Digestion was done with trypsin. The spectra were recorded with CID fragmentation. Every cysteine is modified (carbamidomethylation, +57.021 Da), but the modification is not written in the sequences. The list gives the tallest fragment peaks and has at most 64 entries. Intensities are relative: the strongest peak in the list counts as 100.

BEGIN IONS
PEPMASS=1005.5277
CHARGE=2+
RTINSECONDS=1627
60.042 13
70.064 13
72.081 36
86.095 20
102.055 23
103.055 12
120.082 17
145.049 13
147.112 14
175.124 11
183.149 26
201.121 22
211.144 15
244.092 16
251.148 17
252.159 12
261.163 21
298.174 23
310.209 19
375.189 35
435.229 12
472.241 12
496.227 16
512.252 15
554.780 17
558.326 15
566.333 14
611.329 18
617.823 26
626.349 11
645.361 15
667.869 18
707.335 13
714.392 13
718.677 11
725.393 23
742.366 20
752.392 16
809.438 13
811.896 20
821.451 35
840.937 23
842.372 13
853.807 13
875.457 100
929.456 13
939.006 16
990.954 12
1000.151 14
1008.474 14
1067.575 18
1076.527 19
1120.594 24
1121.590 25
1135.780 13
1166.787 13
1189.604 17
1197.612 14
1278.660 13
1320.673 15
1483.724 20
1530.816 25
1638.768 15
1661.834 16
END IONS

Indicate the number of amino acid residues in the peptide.
Residues: 19.

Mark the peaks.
{"375.189": "y3 +QID", "821.451": "y7", "1120.594": "y10 +ADI", "1278.660": "y12 +SA", "875.457": "y17++", "261.163": "b2 +FL", "558.326": "b5 +PIS", "645.361": "b6 +S", "1076.527": "b11", "1189.604": "b12 +I", "939.006": "b18++", "714.392": "b7-H2O", "809.438": "b16-H2O++", "298.174": "internal PIS", "472.241": "internal PISSS", "70.064": "Imm-P", "72.081": "Imm-V", "86.095": "Imm-L/I", "120.082": "Imm-F", "1121.590": "y10 13C"}

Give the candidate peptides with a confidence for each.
{"FLPISSSSAADIPVHIQID": 0.98}

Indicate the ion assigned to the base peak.
m/z 875.457 is y17++: the last 17 residues (PISSSSAADIPVHIQID), charge 2+.

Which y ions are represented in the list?
y3, y7, y10, y12 and y17.

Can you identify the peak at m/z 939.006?
m/z 939.006 is b18++: the first 18 residues (FLPISSSSAADIPVHIQI), charge 2+.

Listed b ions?
b2, b5, b6, b11, b12 and b18.